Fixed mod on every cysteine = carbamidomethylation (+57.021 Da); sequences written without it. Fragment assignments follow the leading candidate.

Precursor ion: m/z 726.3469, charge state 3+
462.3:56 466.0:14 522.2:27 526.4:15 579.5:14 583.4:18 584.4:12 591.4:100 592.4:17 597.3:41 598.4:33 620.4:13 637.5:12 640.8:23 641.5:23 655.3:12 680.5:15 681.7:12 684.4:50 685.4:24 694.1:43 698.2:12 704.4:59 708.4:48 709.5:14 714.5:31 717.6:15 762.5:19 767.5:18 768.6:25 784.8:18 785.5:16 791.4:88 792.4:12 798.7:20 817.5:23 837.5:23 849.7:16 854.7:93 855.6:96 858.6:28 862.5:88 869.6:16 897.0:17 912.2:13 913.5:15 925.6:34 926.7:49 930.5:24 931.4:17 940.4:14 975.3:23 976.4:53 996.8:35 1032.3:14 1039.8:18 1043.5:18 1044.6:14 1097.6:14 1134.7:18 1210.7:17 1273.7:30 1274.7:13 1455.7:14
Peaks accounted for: 462.3 [y3], 466.0 [b9(2+)], 591.4 [y4], 592.4 [y4 13C], 637.5 [b12(2+)], 694.1 [b13(2+)], 704.4 [y5], 791.4 [y6], 792.4 [y6 13C], 817.5 [b8], 849.7 [b16-H2O(2+)], 858.6 [b16(2+)], 930.5 [b9], 931.4 [b9 13C], 996.8 [y17(2+)], 1032.3 [y18(2+)], 1043.5 [b10], 1044.6 [b10 13C], 1134.7 [y9], 1273.7 [b12], 1274.7 [b12 13C]
Peptide call: NATDNATELIDDLSLEYNR[Label:13C(6)15N(4)], high
Mods: a heavy SILAC label on R19
Monoisotopic mass: 2176.0159 Da
Error: +1.3 ppm
Explained intensity: 36%
Bond coverage: 10 of 18
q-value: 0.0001
Source protein: ATP synthase gamma chain (atpG, A6QIU8)
Species: Staphylococcus aureus
Precursor neutral mass: 2176.019 Da
Stretches of unproven order: T3-E8, Y17-R19

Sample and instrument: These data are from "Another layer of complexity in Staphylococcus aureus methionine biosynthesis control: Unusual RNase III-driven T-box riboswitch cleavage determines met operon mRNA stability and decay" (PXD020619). The sample was prepared from Staphylococcus aureus subsp. aureus str. Newman. Cleaved with trypsin. Fragmentation type: CID. MS2 resolution: low (0.5 m/z tolerance).